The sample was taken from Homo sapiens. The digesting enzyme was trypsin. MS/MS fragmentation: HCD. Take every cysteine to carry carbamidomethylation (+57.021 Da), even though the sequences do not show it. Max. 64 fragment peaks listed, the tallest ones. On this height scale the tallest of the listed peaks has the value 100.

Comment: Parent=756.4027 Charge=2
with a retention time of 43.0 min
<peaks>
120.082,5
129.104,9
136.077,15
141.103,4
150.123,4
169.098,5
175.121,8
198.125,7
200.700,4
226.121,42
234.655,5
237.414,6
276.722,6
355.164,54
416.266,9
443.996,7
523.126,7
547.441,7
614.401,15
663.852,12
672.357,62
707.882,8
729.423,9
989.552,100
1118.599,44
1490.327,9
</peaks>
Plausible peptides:
  PAPQEPYDVVLQR (99%)
Formula: C68H106N18O21
Calculated mass: 1510.7780 Da
Mass error: +8.5 ppm
Explained intensity: 85%
Cleavages seen: 8 of 12
Protein: Membrane-associated guanylate kinase, WW and PDZ domain-containing protein 3 (MAGI3, Q5TCQ9)
Residues: 844-856
Species: Homo sapiens
Neutral mass: 1510.791 Da
Peaks accounted for:
mz,ion
175.121,y1 +R
416.266,y3 +LQ
614.401,y5 +VV
729.423,y6 +D
989.552,y8 +PY
1118.599,y9 +E
672.357,y11++ +PQ
707.882,y12++ +A
169.098,b2 +PA
663.852,y11-NH3++
141.103,a2
198.125,internal-PQ-CO
226.121,internal-PQ
355.164,internal-PQE
136.077,immonium Y